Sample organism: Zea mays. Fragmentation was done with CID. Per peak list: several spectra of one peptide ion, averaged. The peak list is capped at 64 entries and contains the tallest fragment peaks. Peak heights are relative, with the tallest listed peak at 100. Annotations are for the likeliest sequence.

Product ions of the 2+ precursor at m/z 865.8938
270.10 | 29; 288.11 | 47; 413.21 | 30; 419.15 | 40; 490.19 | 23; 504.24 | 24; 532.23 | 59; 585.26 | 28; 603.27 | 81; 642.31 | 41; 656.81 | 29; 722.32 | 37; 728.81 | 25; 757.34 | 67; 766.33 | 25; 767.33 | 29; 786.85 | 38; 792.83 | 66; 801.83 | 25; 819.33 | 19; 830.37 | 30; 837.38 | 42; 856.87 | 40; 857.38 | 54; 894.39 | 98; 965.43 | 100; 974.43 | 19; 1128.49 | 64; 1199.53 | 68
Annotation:
y3	413.21
y5	642.31
y6	757.34
y7	894.39
y8	965.43
y9	1128.49
y10	1199.53
y11 2+	656.81
y12 2+	722.32
y13 2+	786.85
y14 2+	830.37
b3	288.11
b4	419.15
b5	532.23
b6	603.27
b7	766.33
b8	837.38
b9	974.43
b14 2+	792.83
b3-H2O	270.10
b6-H2O	585.26
a5	504.24
precursor-H2O 2+	856.87
precursor-NH3 2+	857.38
Match: ASEMLAYAHDTQHEK
Certainty: 99%
Modifications: none
Elemental formula: C73H111N21O26S